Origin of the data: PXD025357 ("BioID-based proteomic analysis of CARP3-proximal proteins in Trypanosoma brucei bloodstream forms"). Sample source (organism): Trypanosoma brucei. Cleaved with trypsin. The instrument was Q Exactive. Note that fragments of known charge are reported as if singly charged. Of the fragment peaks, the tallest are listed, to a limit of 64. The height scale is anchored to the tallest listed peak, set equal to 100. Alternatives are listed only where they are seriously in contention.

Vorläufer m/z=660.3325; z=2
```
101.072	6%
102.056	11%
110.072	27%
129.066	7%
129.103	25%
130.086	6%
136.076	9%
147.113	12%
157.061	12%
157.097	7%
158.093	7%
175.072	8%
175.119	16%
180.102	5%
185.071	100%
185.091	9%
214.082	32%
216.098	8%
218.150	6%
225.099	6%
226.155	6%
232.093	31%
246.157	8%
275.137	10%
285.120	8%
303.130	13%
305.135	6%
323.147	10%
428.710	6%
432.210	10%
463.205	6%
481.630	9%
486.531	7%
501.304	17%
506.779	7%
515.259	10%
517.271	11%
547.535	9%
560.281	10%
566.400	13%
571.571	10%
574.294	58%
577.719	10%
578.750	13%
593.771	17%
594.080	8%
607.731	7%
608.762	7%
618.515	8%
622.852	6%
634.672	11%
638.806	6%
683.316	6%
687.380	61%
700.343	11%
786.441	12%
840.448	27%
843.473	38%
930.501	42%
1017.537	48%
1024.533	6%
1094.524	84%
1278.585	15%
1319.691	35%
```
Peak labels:
immonium Q	101.072
y1-H2O+	129.103
y1-NH3+	130.086
y1+	147.113
b2-H2O+	157.061
b2+	175.072
b3-H2O+	214.082
internal SGA	216.098
y2+	218.150
b3+	232.093
a4+	275.137
b4-H2O+	285.120
b4+	303.130
y5+	517.271
y6+	574.294
y7+	687.380
y8+	786.441
y9+	843.473
y10+	930.501
y11+	1017.537
Top hit: SSGASSGVLGGNQAK (prob. 0.99)
Modifications: none | Formula: C52H90N18O22 | Theoretical neutral mass: 1318.6477 Da | Precursor error: +2.1 ppm | Share of listed intensity explained: 42% | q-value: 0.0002 | Observed mass: 1318.650 Da